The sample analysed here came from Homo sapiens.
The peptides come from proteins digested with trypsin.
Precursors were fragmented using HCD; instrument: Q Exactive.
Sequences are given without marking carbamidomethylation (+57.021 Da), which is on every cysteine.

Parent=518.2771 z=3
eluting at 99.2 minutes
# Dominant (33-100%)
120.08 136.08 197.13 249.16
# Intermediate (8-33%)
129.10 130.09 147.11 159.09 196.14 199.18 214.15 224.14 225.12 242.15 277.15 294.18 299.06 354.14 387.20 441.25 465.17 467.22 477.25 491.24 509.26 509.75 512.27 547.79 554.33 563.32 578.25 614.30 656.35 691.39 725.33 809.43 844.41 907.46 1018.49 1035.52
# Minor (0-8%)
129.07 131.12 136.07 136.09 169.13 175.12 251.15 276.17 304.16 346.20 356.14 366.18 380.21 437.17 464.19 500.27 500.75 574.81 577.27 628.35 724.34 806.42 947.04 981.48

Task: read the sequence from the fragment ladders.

Precursor neutral mass is 1551.809 Da (m/z 518.2771, charge state 3+).

y ions read from the C-terminal end; the starting point is water plus a proton (19.018):
y1 147.11: +128.09 = K
y2 294.18: +147.07 = F
y3 441.25: +147.07 = F
y4 554.33: +113.08 = L/I
y5 691.39: +137.06 = H
y6 806.42: +115.03 = D
y7 907.46: +101.04 = T
y8 1035.52: +128.06 = Q
Gap from the last y ion to MH+: 517.30 = a stretch of undetermined residues

That gives <517.30>QTDHLFFK; these steps do not settle the rest. Read L as L or I.

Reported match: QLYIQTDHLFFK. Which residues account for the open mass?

517.30 = QLYI (calculated 517.290)
The peptide's calculated mass is 1551.809 Da.

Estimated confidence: 0.99
Interpreted peaks:
147.11 → y1
294.18 → y2
441.25 → y3
554.33 → y4
691.39 → y5
346.20 → y5++
806.42 → y6
907.46 → y7
1035.52 → y8
574.81 → y9++
242.15 → b2
129.10 → y1-H2O
130.09 → y1-NH3
276.17 → y2-H2O
277.15 → y2-NH3
1018.49 → y8-NH3
509.26 → y8-H2O++
509.75 → y8-NH3++
224.14 → b2-H2O
225.12 → b2-NH3
387.20 → b3-H2O
628.35 → b5-H2O
844.41 → b7-H2O
981.48 → b8-H2O
491.24 → b8-H2O++
547.79 → b9-H2O++
214.15 → a2
512.27 → parent-H2O+++
251.15 → int(HL)
354.14 → int(TDH)
366.18 → int(DHL)
467.22 → int(TDHL)
120.08 → immonium F
136.08 → immonium Y